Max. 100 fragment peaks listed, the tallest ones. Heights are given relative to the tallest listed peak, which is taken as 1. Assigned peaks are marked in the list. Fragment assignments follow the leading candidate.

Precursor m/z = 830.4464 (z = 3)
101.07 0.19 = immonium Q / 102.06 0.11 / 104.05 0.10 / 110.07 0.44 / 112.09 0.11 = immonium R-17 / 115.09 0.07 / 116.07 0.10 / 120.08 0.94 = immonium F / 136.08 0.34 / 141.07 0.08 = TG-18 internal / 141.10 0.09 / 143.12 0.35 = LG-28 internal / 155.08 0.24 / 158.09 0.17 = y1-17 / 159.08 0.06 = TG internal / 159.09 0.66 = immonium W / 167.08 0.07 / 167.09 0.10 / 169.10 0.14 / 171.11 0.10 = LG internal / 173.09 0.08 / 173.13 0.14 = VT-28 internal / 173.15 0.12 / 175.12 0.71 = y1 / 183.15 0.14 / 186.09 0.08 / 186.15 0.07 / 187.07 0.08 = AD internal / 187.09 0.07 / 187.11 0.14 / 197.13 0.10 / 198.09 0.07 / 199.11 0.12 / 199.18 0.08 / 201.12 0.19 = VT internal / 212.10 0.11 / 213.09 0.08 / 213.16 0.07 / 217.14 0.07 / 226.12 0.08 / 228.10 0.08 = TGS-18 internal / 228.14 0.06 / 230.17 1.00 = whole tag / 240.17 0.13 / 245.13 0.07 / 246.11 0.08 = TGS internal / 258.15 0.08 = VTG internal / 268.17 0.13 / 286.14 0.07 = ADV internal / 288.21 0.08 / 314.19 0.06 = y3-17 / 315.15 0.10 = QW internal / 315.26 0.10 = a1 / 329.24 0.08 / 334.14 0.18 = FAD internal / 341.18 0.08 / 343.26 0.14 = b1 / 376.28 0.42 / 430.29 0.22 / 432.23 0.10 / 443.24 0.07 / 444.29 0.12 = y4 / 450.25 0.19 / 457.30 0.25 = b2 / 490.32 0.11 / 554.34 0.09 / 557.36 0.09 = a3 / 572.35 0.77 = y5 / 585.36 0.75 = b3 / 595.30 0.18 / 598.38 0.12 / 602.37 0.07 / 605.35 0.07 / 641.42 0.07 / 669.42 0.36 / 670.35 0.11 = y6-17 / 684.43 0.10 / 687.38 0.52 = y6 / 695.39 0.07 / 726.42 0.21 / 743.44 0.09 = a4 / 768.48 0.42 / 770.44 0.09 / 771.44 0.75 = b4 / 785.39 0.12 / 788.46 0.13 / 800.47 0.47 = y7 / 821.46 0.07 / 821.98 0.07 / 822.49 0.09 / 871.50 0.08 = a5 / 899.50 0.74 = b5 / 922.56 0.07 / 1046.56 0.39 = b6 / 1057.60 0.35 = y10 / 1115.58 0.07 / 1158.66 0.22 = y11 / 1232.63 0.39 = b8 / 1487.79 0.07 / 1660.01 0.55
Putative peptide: [+229.1629]-LNQWQFADVTGSLIDQLGVR - very high
Elemental formula: C109[13C]4H178N29[15N]O33 | Monoisotopic mass: 2488.3277 Da | Precursor error: -4.2 ppm | Explained intensity: 59% | Backbone bonds with an ion: 14 of 19 | Organism: Cupriavidus necator | Measured neutral mass: 2488.317 Da | Order not fixed by the main ion series: A7-D8, G11-L13, L17-V19

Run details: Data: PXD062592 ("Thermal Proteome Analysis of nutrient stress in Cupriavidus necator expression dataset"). Sample origin: Cupriavidus necator H16. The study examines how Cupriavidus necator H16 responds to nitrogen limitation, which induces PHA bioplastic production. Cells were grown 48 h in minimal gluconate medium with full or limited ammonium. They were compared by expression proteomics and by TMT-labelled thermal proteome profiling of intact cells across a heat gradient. Recorded for this sample: strain: H16; material: cells. The protease here was trypsin. The data come from Q Exactive. The peak lists were processed by MaxQuant, which moves fragments of known charge to their 1+ m/z.